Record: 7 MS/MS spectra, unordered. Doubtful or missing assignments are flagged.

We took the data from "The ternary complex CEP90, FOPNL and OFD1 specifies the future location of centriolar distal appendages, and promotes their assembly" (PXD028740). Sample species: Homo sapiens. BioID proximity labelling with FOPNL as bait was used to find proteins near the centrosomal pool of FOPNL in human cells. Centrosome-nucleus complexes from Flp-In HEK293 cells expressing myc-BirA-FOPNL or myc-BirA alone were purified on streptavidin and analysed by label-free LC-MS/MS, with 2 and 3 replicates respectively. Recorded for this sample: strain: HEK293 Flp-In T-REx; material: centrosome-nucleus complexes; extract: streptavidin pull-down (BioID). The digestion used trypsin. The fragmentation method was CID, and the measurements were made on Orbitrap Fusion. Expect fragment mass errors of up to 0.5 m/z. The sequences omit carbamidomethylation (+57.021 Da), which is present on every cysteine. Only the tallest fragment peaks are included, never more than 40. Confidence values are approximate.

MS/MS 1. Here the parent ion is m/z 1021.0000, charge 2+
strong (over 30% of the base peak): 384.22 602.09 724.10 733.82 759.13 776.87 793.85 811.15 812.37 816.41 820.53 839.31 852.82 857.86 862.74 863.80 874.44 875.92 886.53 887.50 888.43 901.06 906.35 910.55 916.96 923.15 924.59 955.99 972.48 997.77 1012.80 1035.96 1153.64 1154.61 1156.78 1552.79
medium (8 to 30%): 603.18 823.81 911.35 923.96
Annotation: 384.22 -> b5-H2O; 776.87 -> y17^2+; 820.53 -> y18^2+; 886.53 -> y9; 887.50 -> y9 M+1; 888.43 -> b11; 1153.64 -> y12; 1154.61 -> y12 M+1; 1552.79 -> y17
Putative peptide: AGTATSPAGSSPAVAGGTQRPAE
Certainty: very likely, 85%
Not ruled out: other [long shot, 15%]
Elemental formula: C83H137N27O33
Error: -0.9 ppm
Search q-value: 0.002
Taxon: Homo sapiens
Measured neutral mass: 2039.985 Da
Cleavage: one end was not made by the enzyme

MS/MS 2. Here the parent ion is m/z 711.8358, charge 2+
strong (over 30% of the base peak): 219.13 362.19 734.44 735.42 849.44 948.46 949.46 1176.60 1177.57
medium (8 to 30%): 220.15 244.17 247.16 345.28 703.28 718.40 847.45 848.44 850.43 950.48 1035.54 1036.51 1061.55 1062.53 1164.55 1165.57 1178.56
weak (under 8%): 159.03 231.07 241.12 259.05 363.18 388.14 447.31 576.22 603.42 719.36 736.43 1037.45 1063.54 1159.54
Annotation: 219.13 -> a2; 244.17 -> y2; 247.16 -> b2; 362.19 -> b3; 363.18 -> b3 M+1; 447.31 -> a4; 576.22 -> b5; 603.42 -> y5; 718.40 -> y6; 847.45 -> y7; 948.46 -> y8; 949.46 -> y8 M+1; 1061.55 -> y9; 1159.54 -> y10-NH3; 1176.60 -> y10
Putative peptide: FVDLTEDTEEPK
Certainty: near certain, 99%
Elemental formula: C62H95N13O25
Error: +0.6 ppm
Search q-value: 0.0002
Taxon: Homo sapiens
Measured neutral mass: 1421.657 Da
Cleavage: one end was not made by the enzyme

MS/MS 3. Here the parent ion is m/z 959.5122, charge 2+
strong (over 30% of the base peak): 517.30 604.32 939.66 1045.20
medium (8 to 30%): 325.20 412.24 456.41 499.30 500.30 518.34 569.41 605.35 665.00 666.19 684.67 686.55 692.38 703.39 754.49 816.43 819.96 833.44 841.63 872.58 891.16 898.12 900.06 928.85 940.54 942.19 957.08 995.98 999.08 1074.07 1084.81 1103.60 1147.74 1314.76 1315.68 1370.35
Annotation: 325.20 -> b3-H2O; 456.41 -> b4; 499.30 -> y5-H2O; 500.30 -> y5-NH3; 517.30 -> y5; 518.34 -> y5 M+1; 569.41 -> b5; 604.32 -> y6; 605.35 -> y6 M+1; 703.39 -> y7; 754.49 -> b7-NH3; 816.43 -> y8; 1147.74 -> y11; 1314.76 -> b12
Putative peptide: QITIIDSPSFIVSPLNSS
Certainty: very likely, 90%
Elemental formula: C86H140N20O29
Error: +0.2 ppm
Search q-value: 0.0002
Taxon: Homo sapiens
Measured neutral mass: 1917.010 Da
Cleavage: one end was not made by the enzyme

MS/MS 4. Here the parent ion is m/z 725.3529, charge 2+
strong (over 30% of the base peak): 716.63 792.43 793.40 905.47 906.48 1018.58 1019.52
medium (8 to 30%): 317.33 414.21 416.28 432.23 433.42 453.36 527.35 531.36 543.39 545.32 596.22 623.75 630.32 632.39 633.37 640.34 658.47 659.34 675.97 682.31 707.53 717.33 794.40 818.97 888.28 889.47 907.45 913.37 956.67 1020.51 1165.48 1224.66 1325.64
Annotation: 317.33 -> y3; 414.21 -> b5-H2O; 416.28 -> y4; 432.23 -> b5; 453.36 -> y8^2+; 527.35 -> b6-H2O; 531.36 -> y5; 545.32 -> b6; 632.39 -> y6; 640.34 -> b7-H2O; 658.47 -> b7; 716.63 -> parent-H2O^2+; 792.43 -> y7; 793.40 -> y7 M+1; 905.47 -> y8; 1018.58 -> y9; 1019.52 -> y9 M+1
Putative peptide: ADSGTLLCTDVAAR
Certainty: near certain, 99%
Elemental formula: C58H100N18O23S
Error: -1.2 ppm
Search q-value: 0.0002
Taxon: Homo sapiens
Measured neutral mass: 1448.691 Da
Cleavage: one end was not made by the enzyme

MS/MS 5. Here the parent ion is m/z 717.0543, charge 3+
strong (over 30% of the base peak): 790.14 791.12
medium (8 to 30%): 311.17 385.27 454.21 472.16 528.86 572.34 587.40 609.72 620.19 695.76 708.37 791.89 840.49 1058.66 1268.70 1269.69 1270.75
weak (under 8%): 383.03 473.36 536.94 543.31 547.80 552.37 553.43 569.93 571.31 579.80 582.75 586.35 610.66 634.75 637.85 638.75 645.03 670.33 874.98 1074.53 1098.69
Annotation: 383.03 -> b4-H2O; 385.27 -> y3-H2O or y10-H2O^3+; 454.21 -> b5-H2O; 472.16 -> b5; 528.86 -> y9^2+; 543.31 -> a6; 571.31 -> b6; 586.35 -> y10^2+; 634.75 -> y11^2+; 670.33 -> y12^2+; 790.14 -> y15^2+; 874.98 -> y17^2+; 1268.70 -> y11; 1269.69 -> y11 M+1
Putative peptide: EEAAAVPAAAPDDLALLKN[+0.9840]LR
Certainty: likely, 80%
Not ruled out: other [long shot, 20%]
Measured neutral mass: 2148.141 Da

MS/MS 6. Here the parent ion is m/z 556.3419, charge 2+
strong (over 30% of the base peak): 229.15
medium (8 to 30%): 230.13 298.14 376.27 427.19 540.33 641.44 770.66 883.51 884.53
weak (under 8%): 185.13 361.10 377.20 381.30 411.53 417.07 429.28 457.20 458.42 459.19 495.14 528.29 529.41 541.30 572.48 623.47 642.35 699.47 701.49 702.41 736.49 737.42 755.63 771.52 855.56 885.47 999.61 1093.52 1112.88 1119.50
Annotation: 185.13 -> b2; 229.15 -> y2; 298.14 -> b3; 376.27 -> y3; 377.20 -> y3 M+1; 457.20 -> y4-H2O; 540.33 -> b5; 541.30 -> b5 M+1; 572.48 -> y5; 701.49 -> y6; 736.49 -> b7; 737.42 -> b7 M+1; 855.56 -> a8; 883.51 -> b8; 884.53 -> b8 M+1
Putative peptide: LALLEPVFPI
Certainty: near certain, 99%
Elemental formula: C56H90N10O13
Error: +0.3 ppm
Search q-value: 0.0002
Taxon: Homo sapiens
Measured neutral mass: 1110.669 Da
Cleavage: one end was not made by the enzyme

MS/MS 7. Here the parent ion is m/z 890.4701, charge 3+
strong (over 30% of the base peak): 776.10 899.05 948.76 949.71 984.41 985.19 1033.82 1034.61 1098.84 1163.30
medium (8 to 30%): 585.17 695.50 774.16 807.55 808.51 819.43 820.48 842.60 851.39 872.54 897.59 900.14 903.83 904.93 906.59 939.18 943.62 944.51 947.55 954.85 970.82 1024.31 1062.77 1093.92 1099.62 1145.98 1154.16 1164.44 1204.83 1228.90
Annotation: 819.43 -> y23^3+; 872.54 -> y7; 939.18 -> b19-H2O^2+; 943.62 -> y8; 944.51 -> y8 M+1; 948.76 -> y18^2+; 984.41 -> y19^2+; 1033.82 -> y20^2+
Putative peptide: ITMEEVAPVSVSDAALLAPEEIKEK
Certainty: very likely, 90%
Elemental formula: C117H197N27O41S
Error: +0.1 ppm
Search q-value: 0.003
Taxon: Homo sapiens
Measured neutral mass: 2668.388 Da
Cleavage: one end was not made by the enzyme